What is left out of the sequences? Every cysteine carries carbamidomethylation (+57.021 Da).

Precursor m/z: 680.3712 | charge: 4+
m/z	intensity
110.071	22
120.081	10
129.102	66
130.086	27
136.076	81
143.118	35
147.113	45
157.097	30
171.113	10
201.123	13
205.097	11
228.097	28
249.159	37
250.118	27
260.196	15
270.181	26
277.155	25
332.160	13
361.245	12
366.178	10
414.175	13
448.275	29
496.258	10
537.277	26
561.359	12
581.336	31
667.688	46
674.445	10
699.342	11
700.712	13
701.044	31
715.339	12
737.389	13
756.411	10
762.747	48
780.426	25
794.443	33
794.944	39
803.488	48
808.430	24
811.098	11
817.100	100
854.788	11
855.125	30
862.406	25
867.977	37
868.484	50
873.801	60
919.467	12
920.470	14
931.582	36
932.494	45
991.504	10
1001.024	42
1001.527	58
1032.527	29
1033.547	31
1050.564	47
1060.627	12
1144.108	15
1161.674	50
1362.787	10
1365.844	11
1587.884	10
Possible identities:
  VGIYSVVHEFPESITEKELLSTIK - confident, 99%
Calculated monoisotopic mass: 2717.4527 Da
Error: +1.1 ppm
Explained intensity: 79%
Cleavages seen: 19 of 23
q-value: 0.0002
Observed mass: 2717.456 Da
Stretches of unproven order: S5-V6, P11-I14
Labelled peaks:
Imm-H	110.071
Imm-F	120.081
a2	129.102
y1-NH3	130.086
Imm-Y	136.076
int GI-CO	143.118
y1	147.113
b2	157.097
int GI	171.113
int SI	201.123
int IY-CO	249.159
y2	260.196
b3	270.181
int IY	277.155
y3	361.245
int VHE	366.178
int HEF	414.175
y4	448.275
y5	561.359
y10++	581.336
y17+++	667.688
y6	674.445
y18+++	700.712
y18+++ isotope	701.044
y20+++	762.747
y14++	794.443
y14++ isotope	794.944
y7	803.488
y21+++	817.100
y22+++	854.788
y22+++ isotope	855.125
y15++	867.977
y15++ isotope	868.484
y23+++	873.801
y8	931.582
y16++	932.494
y17++	1001.024
y17++ isotope	1001.527
y18++	1050.564
y9	1060.627
y10	1161.674
y14	1587.884

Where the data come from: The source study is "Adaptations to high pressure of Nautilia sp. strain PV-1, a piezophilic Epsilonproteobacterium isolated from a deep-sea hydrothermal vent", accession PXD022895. The sample originates from Nautilia sp. PV-1. Cells lysed in Laemmli buffer with sonication and urea, SDS-PAGE gel bands trypsin-digested, peptides desalted on a precolumn and separated on a 75 µm nano column; label-free spectral counting on Q Exactive HF with nanoelectrospray. Recorded for this sample: strain: PV-1; material: cells; genome: NZ_CP026530. Proteins were proteolysed with trypsin. Run on Q Exactive HF.